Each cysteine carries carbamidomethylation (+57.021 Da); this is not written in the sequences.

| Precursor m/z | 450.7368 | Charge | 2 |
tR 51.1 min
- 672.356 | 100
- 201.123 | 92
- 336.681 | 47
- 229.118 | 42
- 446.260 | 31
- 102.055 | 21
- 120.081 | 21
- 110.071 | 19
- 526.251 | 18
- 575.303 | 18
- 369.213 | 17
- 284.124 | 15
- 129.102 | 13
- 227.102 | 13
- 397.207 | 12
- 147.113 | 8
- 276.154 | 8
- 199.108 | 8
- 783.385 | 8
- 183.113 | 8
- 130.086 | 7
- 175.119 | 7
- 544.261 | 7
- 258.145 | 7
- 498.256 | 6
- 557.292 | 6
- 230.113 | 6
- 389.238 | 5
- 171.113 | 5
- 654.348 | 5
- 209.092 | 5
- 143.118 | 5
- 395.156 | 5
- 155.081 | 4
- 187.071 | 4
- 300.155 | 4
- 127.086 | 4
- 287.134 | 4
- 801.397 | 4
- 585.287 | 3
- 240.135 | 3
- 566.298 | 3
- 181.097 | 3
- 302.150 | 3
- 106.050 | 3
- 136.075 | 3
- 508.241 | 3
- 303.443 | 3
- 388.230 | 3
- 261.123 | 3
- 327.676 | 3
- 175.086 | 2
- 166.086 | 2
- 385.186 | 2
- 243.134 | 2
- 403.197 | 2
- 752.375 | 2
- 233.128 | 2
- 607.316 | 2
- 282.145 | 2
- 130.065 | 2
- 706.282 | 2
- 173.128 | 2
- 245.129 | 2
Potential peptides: {"VEPEGLEK": "very strong, 99%"}
Modified residues: none
Monoisotopic mass: 899.4600 Da
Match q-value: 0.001
Observed mass: 899.459 Da
Residues the ladder does not order: none
Annotated peaks:
102.06,E immonium
129.10,y1-H2O
130.09,y1-NH3
143.12,internal-GL-CO
147.11,y1
171.11,internal-GL
187.07,internal-EG
199.11,internal-EP-CO
201.12,a2
209.09,internal-EP-H2O
227.10,internal-EP
229.12,b2
243.13,internal-LE
258.15,y2-H2O
276.15,y2
282.15,internal-EGL-H2O
284.12,internal-PEG
300.16,internal-EGL
327.68,y6-H2O²⁺
336.68,y6²⁺
389.24,y3
397.21,internal-PEGL
446.26,y4
526.25,internal-PEGLE
557.29,y5-H2O
575.30,y5
654.35,y6-H2O
672.36,y6
783.39,y7-H2O
801.40,y7

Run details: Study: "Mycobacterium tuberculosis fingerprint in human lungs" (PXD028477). The study covers Homo sapiens and Mycobacterium tuberculosis H37Rv. The sample: material: exhaled breath condensate; extract: total protein, trypsin digest. Digestion: trypsin. Mass spectrometer: Q Exactive HF-X.